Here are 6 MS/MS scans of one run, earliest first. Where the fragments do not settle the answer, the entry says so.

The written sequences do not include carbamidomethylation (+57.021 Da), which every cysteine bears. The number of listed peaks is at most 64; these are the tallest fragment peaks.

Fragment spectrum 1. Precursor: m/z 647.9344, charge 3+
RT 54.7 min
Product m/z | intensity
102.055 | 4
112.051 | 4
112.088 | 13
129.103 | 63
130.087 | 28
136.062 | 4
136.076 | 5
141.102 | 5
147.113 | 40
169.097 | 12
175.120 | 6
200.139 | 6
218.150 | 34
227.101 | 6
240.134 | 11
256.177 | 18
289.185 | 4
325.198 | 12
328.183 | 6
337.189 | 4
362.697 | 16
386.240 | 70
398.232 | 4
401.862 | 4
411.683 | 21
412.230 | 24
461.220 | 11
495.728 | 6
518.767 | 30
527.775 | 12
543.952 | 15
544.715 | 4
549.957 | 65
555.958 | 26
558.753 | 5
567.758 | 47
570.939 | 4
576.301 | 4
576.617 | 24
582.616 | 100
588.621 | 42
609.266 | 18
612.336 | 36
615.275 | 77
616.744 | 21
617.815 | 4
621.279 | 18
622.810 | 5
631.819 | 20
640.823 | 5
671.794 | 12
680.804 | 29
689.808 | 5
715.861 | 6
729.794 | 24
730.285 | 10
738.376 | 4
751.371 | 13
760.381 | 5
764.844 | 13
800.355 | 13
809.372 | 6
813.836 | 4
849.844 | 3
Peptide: RVS[Phospho]SSRS[Phospho]VS[Phospho]GSPEPAAK
How sure: speculative
Alternatives: RVS[Phospho]SSRS[Phospho]VSGS[Phospho]PEPAAK (speculative); RVSS[Phospho]SRS[Phospho]VS[Phospho]GSPEPAAK (speculative); RVSS[Phospho]SRS[Phospho]VSGS[Phospho]PEPAAK (speculative)
The doubt is over which residue is modified.
Explained peaks (first sequence): imm. E at 102.055, imm. R-NH3 at 112.088, y1-H2O at 129.103, y1-NH3 at 130.087, y1 at 147.113, y2-H2O at 200.139, y2 at 218.150, internal PAA at 240.134, b2 at 256.177, y3 at 289.185, b3-H3PO4 at 325.198, b6-H3PO4^2 at 328.183, y4 at 386.240, b7-H3PO4^2 at 411.683, b4-H3PO4 at 412.230, b8-H3PO4^2 at 461.220, b9-H3PO4^2 at 544.715, y6 at 612.336, prec-H3PO4^3 at 615.275, b11-H3PO4^2 at 616.744, b13-H3PO4^2 at 729.794, y8-H2O at 738.376, b15-H3PO4^2 at 813.836

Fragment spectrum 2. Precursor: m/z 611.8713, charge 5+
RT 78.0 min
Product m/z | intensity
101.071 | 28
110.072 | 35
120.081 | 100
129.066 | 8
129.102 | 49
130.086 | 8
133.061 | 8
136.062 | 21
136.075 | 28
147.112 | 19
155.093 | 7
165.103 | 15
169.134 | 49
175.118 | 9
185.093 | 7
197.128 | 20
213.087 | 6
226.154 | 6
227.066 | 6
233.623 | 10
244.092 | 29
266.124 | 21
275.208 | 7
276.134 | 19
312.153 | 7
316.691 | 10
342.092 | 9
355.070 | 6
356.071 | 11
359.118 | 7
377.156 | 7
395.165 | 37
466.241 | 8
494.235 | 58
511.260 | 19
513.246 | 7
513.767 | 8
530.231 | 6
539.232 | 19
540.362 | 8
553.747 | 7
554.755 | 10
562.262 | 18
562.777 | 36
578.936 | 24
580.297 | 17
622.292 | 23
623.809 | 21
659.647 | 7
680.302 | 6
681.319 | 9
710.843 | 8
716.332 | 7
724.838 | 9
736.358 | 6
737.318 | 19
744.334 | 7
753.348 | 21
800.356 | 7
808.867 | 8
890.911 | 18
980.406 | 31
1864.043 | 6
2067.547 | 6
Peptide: HQEVQDQDPVFQGSDSSGYQS[Phospho]DHKKK as its M+1 isotope
How sure: tentative
Alternatives: HQEVQDQDPVFQGSDSS[Phospho]GYQSDHKKK as its M+1 isotope (tentative)
The doubt is over which residue is modified.
Explained peaks (first sequence): imm. Q at 101.071, imm. H at 110.072, imm. F at 120.081, y1-H2O at 129.102, y1-NH3 at 130.086, imm. Y at 136.075, y1 at 147.112, internal PV-CO at 169.134, internal DP-CO at 185.093, internal PV at 197.128, internal DP at 213.087, internal QD at 244.092, b2 at 266.124, y2 at 275.208, internal FQ at 276.134, internal DPV at 312.153, internal DQD at 359.118, b3-H2O at 377.156, b3 at 395.165, a4 at 466.241, b4 at 494.235, b9-H2O^2 at 530.231, b9^2 at 539.232, y4 at 540.362, y10-H3PO4^2 at 580.297, b5 at 622.292, y11-H3PO4^2 at 623.809, y12-H3PO4^2 at 681.319, y13-H3PO4^2 at 724.838, b6 at 737.318, y14-H3PO4^2 at 753.348, y16-H3PO4^2 at 890.911, b8 at 980.406

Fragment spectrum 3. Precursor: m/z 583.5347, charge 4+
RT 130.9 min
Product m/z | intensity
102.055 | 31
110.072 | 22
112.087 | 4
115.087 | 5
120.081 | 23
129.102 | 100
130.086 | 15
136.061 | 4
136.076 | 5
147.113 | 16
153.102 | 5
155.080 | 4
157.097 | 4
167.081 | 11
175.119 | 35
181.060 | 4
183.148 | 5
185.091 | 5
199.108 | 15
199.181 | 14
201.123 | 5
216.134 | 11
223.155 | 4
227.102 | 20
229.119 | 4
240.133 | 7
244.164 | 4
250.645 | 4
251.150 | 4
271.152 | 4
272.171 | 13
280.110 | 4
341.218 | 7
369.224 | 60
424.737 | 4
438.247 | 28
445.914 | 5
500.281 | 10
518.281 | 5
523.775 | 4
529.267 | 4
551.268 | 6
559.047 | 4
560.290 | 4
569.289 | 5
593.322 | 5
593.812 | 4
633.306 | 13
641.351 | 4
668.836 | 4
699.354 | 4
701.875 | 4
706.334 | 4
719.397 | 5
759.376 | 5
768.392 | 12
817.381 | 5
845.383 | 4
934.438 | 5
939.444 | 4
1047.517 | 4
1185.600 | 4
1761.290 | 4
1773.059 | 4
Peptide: KPEMFETAIKESTSSKS[Phospho]PPR as its M+1 isotope
How sure: good
Alternatives: n/a
PTMs: phosphorylation on S17
Explained peaks: imm. E at 102.055, imm. R-NH3 at 112.087, imm. F at 120.081, y1 at 175.119, y2 at 272.171, y3 at 369.224, y4-H3PO4 at 438.247, y10-H3PO4^2 at 529.267, y11-H3PO4^2 at 593.322, b5 at 633.306, b7-H2O at 845.383, b8 at 934.438, y8 at 939.444, b9 at 1047.517

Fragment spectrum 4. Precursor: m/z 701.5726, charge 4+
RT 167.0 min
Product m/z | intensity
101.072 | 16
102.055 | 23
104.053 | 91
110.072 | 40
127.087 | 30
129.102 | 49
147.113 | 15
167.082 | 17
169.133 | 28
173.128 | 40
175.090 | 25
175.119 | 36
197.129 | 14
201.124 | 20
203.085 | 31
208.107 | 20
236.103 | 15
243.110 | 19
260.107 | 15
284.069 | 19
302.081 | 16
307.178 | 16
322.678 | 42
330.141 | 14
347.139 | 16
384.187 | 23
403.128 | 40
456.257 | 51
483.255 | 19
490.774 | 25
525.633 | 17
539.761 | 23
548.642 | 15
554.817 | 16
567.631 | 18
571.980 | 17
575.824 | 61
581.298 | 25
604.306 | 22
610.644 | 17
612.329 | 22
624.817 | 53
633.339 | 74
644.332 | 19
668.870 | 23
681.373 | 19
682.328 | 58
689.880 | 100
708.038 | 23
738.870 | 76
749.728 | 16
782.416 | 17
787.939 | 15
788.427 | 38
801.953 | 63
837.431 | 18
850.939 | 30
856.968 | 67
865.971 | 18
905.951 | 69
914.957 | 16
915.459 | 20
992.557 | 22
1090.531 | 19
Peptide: AGMSSNQSISS[Phospho]PVLDAVPRT[Phospho]PSRER as its M+1 isotope
How sure: tentative
Alternatives: AGMSSNQSIS[Phospho]SPVLDAVPRT[Phospho]PSRER as its M+1 isotope (speculative); AGMSSNQSISS[Phospho]PVLDAVPRTPS[Phospho]RER as its M+1 isotope (speculative)
The doubt is over which residue is modified.
Explained peaks (first sequence): a2 at 101.072, imm. E at 102.055, imm. M at 104.053, y1 at 175.119, b3 at 260.107, y5^2 at 322.678, internal SNQ at 330.141, b4 at 347.139, y8-H3PO4^2 at 490.774, y8^2 at 539.761, y10-H3PO4^2 at 575.824, y10^2 at 624.817, y11-H3PO4^2 at 633.339, y11^2 at 682.328, y12-H3PO4^2 at 689.880, y12^2 at 738.870, y14-H3PO4^2 at 787.939, y16-H3PO4^2 at 914.957, y16-H3PO4^2 13C at 915.459

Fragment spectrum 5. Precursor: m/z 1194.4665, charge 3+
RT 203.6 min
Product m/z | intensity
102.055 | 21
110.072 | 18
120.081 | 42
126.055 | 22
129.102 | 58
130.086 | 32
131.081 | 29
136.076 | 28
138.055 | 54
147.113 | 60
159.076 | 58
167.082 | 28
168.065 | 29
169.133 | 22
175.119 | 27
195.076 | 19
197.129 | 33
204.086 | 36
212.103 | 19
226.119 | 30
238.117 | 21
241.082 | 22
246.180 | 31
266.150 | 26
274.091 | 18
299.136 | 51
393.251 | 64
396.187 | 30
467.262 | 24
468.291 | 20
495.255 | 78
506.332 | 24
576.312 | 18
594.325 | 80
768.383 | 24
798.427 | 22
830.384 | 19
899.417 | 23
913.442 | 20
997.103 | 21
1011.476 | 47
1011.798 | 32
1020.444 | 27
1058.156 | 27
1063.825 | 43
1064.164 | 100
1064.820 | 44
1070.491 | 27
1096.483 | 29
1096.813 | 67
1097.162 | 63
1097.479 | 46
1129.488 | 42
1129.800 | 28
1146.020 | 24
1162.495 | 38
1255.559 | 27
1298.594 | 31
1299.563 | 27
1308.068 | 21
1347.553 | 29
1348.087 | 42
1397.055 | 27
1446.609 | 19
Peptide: SAAS[Phospho]PVVSSMPERAS[Phospho]ES[Phospho]S[Phospho]SEEKDDYEIFVK
How sure: speculative
Alternatives: SAAS[Phospho]PVVSSMPERASES[Phospho]S[Phospho]S[Phospho]EEKDDYEIFVK (speculative); SAAS[Phospho]PVVSSMPERAS[Phospho]ES[Phospho]SS[Phospho]EEKDDYEIFVK (speculative); SAAS[Phospho]PVVSSMPERAS[Phospho]ESS[Phospho]S[Phospho]EEKDDYEIFVK (speculative)
The doubt is over which residue is modified.
Explained peaks (first sequence): imm. E at 102.055, imm. F at 120.081, y1-H2O at 129.102, y1-NH3 at 130.086, a2 at 131.081, imm. Y at 136.076, y1 at 147.113, b2 at 159.076, y3^2 at 197.129, b3-H2O at 212.103, y2 at 246.180, b4-H3PO4 at 299.136, y3 at 393.251, b5-H3PO4 at 396.187, b6-H3PO4 at 495.255, y4 at 506.332, b7-H3PO4 at 594.325, b9-H3PO4 at 768.383, b10-H3PO4 at 899.417, y8-NH3 at 1011.476

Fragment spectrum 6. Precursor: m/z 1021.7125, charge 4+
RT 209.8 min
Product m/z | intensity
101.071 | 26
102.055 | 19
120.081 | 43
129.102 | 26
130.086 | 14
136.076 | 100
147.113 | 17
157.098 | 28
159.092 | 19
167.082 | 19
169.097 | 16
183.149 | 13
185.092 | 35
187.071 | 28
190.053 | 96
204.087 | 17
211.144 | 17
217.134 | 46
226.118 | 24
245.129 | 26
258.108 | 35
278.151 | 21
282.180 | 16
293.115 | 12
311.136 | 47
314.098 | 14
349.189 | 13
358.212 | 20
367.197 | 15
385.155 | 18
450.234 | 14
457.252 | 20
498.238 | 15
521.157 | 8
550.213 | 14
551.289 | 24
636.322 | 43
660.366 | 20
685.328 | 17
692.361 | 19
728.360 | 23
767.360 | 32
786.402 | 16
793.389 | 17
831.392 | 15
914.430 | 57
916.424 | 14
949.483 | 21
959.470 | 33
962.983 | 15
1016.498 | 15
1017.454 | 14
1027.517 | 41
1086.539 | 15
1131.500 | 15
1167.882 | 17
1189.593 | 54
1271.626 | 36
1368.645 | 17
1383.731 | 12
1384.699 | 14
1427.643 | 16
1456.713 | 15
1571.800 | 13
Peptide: GEAYEPLAWNPEES[Phospho]TGGPHSAPPTAPSPFLFSETTAMK as its M+2 isotope
How sure: speculative
Alternatives: GEAYEPLAWNPEESTGGPHS[Phospho]APPTAPSPFLFSETTAMK as its M+2 isotope (speculative); GEAYEPLAWNPEEST[Phospho]GGPHSAPPTAPSPFLFSETTAMK as its M+2 isotope (speculative); GEAYEPLAWNPEESTGGPHSAPPT[Phospho]APSPFLFSETTAMK as its M+2 isotope (speculative)
The doubt is over which residue is modified.
Explained peaks (first sequence): imm. E at 102.055, imm. F at 120.081, y1-H2O at 129.102, y1-NH3 at 130.086, imm. Y at 136.076, y1 at 147.113, internal PS-CO at 157.098, imm. W at 159.092, internal PS-H2O at 167.082, internal AP at 169.097, internal PL-CO at 183.149, internal PS at 185.092, b2 at 187.071, internal PL at 211.144, internal PF-CO at 217.134, internal PF at 245.129, b3 at 258.108, y2 at 278.151, internal PLA at 282.180, y3 at 349.189, internal PFL at 358.212, internal APPT at 367.197, y4 at 450.234, b5 at 550.213, y5 at 551.289, y11^2 at 636.322, y13^2 at 728.360, y7 at 767.360, b8 at 831.392, y8 at 914.430, b9 at 1017.454, y9 at 1027.517, b10 at 1131.500, y11 at 1271.626, y27^2 at 1427.643

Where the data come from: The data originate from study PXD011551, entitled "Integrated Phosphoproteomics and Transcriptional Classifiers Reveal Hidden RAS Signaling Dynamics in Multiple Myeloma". The origin of the sample is Homo sapiens. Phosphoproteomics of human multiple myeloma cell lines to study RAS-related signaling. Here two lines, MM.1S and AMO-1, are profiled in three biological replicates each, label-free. Sample details: health: multiple myeloma; strain: AMO-1; extract: phosphopeptide enrichment (Fe3+-IMAC). The proteins were cleaved with trypsin. Recorded with HCD fragmentation (instrument: Q Exactive Plus).